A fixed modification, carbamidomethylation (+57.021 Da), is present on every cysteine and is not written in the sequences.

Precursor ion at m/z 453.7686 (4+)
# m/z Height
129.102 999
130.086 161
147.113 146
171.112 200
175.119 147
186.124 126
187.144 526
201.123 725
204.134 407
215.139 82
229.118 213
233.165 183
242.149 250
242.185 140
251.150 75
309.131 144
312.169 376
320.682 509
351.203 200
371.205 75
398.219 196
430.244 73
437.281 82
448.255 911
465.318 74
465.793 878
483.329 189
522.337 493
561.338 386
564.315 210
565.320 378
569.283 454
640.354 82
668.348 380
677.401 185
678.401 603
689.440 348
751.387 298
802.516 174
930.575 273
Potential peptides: {"FLHGNVTLGALKLPFGK": "secure, 99%"}
Elemental formula: C87H138N22O20; Theoretical neutral mass: 1811.0458 Da; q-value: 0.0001; Organism: Mus musculus; Order not shown by the fragments: F1-H3, G4-N5
Explained peaks: y1-H2O+ (129.102) | y4+ (448.255) | y9++ (465.793) | int(VT) (201.123) | int(TL-CO) (187.144) | y10++ (522.337) | b5+ (569.283) | y2+ (204.134) | y5+ (561.338) | b6+ (668.348) | y6+ (689.440) | b7-H2O+ (751.387) | y9+ (930.575) | int(LGA) (242.149) | y3+ (351.203) | int(LG) (171.112) | b3+ (398.219) | a2+ (233.165) | y7+ (802.516) | y1-NH3+ (130.086) | y1+ (147.113) | int(HGN) (309.131) | int(LK) (242.185) | y2-H2O+ (186.124) | y8++ (437.281) | a6+ (640.354) | int(TL) (215.139) | int(LH) (251.150) | y4-H2O+ (430.244)

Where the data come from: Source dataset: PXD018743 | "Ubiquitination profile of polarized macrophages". The sample was sourced from Mus musculus. Conditions of this sample: material: macrophages; treatment: vehicle (PBS); extract: K-ε-GG ubiquitin remnant peptide enrichment. The proteins had been digested by trypsin. The instrument was Q Exactive, and the fragmentation method was HCD.